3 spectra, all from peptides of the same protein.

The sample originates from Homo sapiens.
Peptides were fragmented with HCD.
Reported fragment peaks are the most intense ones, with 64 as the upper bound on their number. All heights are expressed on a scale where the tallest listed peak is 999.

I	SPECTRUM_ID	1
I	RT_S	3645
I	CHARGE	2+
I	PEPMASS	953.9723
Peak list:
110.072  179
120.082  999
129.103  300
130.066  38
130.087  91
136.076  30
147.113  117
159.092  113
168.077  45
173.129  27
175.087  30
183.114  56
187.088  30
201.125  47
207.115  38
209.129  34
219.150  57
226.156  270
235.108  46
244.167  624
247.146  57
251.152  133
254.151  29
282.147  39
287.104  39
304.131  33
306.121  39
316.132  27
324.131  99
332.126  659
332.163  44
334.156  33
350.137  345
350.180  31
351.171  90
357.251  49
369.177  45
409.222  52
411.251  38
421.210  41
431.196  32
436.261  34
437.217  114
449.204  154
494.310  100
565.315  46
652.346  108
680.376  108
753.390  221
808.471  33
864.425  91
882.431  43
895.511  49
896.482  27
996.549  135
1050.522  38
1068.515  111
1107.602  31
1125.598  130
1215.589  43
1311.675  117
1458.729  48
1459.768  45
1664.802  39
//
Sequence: DSFVFWETSKGEHLPK
Confidence: confident
Explained peaks:
120.082	Imm-F
332.126	b3-H2O
244.167	y2
350.137	b3
129.103	y1-H2O
226.156	y2-H2O
110.072	Imm-H
449.204	b4
996.549	y9
251.152	int. HL
1125.598	y10
147.113	y1
1311.675	y11
437.217	int. GEHL
159.092	Imm-W
680.376	y6
494.310	y4
324.131	int. GEH
130.087	y1-NH3
247.146	int. FV
219.150	int. FV-CO
895.511	y8
357.251	y3
1458.729	y12
235.108	int. SF
421.210	a4
306.121	int. GEH-H2O
207.115	int. SF-CO
808.471	y7
334.156	int. FW
431.196	b4-H2O
316.132	int. WE

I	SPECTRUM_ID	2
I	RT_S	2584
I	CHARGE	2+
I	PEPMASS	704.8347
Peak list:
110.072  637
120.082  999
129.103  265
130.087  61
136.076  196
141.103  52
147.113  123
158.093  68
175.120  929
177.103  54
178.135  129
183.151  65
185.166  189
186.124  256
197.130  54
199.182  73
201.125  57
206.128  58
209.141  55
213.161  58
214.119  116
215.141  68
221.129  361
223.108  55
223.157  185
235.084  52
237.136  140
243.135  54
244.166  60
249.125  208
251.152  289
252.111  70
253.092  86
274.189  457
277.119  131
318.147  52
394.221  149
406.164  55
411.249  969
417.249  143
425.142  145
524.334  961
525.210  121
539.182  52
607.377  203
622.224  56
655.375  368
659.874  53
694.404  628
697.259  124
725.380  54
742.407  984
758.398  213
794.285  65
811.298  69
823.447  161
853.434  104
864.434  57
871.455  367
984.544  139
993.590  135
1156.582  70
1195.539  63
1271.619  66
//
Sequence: HDGDIESMLHVR
Confidence: probable
Explained peaks:
742.407	y6
411.249	y3
524.334	y4
175.120	y1
110.072	Imm-H
274.189	y2
655.375	y5
871.455	y7
251.152	int. LH
223.157	int. LH-CO
394.221	y3-NH3
425.142	b4
237.136	int. HV
984.544	y8
853.434	y7-H2O
253.092	b2
1156.582	y10
215.141	int. IE-CO
158.093	y1-NH3
1271.619	y11
209.141	int. HV-CO
725.380	y6-NH3
243.135	int. IE
235.084	b2-H2O

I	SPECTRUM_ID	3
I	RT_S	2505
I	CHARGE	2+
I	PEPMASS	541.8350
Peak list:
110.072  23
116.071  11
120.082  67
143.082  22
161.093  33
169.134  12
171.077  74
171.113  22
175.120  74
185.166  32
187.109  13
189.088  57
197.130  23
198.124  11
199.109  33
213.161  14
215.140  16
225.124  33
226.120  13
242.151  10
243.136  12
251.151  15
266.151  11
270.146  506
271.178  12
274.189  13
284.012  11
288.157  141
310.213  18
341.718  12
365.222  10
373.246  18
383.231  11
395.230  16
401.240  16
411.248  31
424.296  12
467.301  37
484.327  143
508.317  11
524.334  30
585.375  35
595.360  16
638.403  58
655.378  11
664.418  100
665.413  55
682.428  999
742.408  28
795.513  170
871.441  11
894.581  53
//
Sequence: TSVLPTPVLR
Confidence: confident
Explained peaks:
682.428	y6
270.146	b3-H2O
795.513	y7
484.327	y4
288.157	b3
664.418	y6-H2O
171.077	b2-H2O
175.120	y1
189.088	b2
894.581	y8
467.301	y4-NH3
585.375	y5
161.093	a2
199.109	int. PT
185.166	int. VL-CO
197.130	int. PV
171.113	int. PT-CO
373.246	a4
310.213	int. VLP
401.240	b4
395.230	int. PTPV
213.161	int. VL
187.109	int. SV
169.134	int. PV-CO
271.178	y2-NH3
341.718	y6^2
383.231	b4-H2O
508.317	int. PTPVL

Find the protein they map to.
Raftlin-2 (RFTN2, Q52LD8).

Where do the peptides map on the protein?
HDGDIESMLHVR (176-187), DSFVFWETSKGEHLPK (300-315), TSVLPTPVLR (373-382).

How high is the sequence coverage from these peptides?
Residues covered: 38; residues in the protein: 501; coverage: 8%.